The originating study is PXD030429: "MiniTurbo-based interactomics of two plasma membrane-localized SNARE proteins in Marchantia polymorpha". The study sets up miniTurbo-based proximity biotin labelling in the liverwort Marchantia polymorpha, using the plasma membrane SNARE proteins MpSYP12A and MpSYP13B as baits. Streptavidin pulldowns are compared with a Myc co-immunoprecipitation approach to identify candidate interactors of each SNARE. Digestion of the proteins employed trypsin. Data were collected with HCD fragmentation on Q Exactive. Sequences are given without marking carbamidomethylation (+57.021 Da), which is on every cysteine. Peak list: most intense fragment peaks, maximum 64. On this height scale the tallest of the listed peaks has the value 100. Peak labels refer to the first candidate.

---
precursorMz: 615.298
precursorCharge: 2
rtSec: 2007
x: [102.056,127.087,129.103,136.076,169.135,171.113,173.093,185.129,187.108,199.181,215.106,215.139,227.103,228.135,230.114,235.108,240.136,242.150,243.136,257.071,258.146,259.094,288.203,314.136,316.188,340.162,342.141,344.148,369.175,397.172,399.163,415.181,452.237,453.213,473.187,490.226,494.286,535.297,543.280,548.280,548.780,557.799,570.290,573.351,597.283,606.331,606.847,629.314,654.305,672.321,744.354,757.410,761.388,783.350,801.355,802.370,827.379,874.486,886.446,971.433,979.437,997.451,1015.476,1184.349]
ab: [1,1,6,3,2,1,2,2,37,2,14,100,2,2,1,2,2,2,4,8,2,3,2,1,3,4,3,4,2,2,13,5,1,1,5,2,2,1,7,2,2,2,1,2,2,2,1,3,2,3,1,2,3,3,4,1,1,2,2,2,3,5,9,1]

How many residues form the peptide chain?
Peptide length = 11 residues.

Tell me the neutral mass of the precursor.
Neutral mass: 1228.581 Da; formula: (m/z − 1.00728) × 2.

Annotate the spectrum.
| m/z | ion |
|---|---|
| 215.139 | y2 |
| 316.188 | y3 |
| 629.314 | y6 |
| 757.410 | y7 |
| 886.446 | y8 |
| 215.106 | b2 |
| 344.148 | b3 |
| 473.187 | b4 |
| 827.379 | b7 |
| 1015.476 | b9 |
| 548.780 | y10-H2O++ |
| 997.451 | b9-H2O |
| 187.108 | a2 |
| 227.103 | internal PE |
| 240.136 | internal EK-H2O |
| 258.146 | internal EK |
| 259.094 | internal EE |
| 314.136 | internal PES |
| 415.181 | internal PEST |
| 102.056 | immonium E |

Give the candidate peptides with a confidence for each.
DVEEKPESTPV
Certainty: confident
Could also be: none in contention

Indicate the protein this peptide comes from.
Srp40 C-terminal domain-containing protein (Mp_7g14560, A0AAF6BZL0), residues 662 to 672 (not unique: other genes encoding it, 1).

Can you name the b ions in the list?
b2, b3, b4, b7 and b9.

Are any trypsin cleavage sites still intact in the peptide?
No missed cleavages.

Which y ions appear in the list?
y2, y3, y6, y7 and y8.